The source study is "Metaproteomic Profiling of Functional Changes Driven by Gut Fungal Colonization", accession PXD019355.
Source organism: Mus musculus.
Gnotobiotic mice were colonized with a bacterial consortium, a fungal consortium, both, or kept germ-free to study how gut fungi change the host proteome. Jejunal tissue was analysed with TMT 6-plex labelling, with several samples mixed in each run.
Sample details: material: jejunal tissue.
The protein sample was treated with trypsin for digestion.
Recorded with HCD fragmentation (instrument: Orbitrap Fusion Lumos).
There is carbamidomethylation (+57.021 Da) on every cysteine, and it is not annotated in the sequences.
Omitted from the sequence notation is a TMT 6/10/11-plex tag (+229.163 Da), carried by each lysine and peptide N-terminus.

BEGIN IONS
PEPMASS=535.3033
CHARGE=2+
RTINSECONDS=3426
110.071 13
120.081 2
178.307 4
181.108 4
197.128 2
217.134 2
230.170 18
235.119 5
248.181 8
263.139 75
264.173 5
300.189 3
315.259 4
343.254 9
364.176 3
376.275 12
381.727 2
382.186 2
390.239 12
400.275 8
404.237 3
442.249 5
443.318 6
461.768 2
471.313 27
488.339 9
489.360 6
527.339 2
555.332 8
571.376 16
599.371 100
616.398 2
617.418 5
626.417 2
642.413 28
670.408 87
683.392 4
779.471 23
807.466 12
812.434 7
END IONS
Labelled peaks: {"263.139": "y2", "364.176": "y7++", "343.254": "b1", "400.275": "b2", "471.313": "b3", "599.371": "b4", "670.408": "b5", "807.466": "b6", "404.237": "b6++", "382.186": "y3-H2O", "315.259": "a1", "443.318": "a3", "571.376": "a4", "642.413": "a5", "779.471": "a6", "235.119": "int HP", "110.071": "immonium H", "120.081": "immonium F", "230.170": "intact tag"}
First choice: LGAQAHPF, probability 0.98
Modified residues: only the fixed ones | Calculated mass: 1068.5919 Da | Mass error: +0.1 ppm | Bond coverage: 6 of 7 | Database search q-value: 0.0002 | Organism: Mus musculus | Termini: one end was not made by the enzyme | Residues the ladder does not order: P7-F8